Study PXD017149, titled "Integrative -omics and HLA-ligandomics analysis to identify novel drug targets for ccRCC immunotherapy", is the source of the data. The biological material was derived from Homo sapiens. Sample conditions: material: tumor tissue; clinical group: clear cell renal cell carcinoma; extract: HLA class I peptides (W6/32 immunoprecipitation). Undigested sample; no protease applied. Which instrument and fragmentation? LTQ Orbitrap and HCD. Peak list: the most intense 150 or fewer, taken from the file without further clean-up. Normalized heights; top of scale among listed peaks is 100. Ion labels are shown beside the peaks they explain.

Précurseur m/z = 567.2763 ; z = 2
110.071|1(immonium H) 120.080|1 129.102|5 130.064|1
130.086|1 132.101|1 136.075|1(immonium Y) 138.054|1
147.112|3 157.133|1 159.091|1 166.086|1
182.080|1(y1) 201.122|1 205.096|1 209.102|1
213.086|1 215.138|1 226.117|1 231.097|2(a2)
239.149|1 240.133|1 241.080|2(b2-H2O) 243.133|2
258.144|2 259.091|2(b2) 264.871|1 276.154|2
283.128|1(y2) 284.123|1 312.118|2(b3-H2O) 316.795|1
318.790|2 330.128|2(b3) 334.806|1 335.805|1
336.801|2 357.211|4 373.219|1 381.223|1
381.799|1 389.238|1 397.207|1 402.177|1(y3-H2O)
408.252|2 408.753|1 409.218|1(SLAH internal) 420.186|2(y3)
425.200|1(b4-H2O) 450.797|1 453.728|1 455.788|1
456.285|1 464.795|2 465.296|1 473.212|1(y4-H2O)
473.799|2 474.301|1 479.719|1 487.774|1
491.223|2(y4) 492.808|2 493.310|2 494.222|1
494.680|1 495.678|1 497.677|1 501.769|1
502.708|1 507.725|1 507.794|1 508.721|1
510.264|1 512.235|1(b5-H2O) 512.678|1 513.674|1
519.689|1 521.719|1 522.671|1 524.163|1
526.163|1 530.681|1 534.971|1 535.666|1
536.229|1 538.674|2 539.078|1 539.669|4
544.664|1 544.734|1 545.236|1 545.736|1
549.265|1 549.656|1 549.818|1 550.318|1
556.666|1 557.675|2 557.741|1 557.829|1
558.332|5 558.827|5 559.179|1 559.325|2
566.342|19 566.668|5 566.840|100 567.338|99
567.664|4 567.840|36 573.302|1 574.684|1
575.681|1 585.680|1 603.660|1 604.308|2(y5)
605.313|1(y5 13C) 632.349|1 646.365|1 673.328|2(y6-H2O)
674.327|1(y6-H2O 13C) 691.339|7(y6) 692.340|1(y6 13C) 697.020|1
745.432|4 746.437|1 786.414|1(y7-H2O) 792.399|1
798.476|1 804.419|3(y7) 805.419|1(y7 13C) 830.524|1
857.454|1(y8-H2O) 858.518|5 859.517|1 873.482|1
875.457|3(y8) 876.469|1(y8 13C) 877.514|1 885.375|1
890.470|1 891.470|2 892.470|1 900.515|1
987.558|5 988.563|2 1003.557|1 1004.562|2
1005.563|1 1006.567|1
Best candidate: EEALSLAHTY (confidence 99%)
Formula: C50H76N12O18 | Matched intensity: 10% | Bonds covered: 8 of 9 | From protein: NBAS subunit of NRZ tethering complex (NBAS, A2RRP1) | Species: Homo sapiens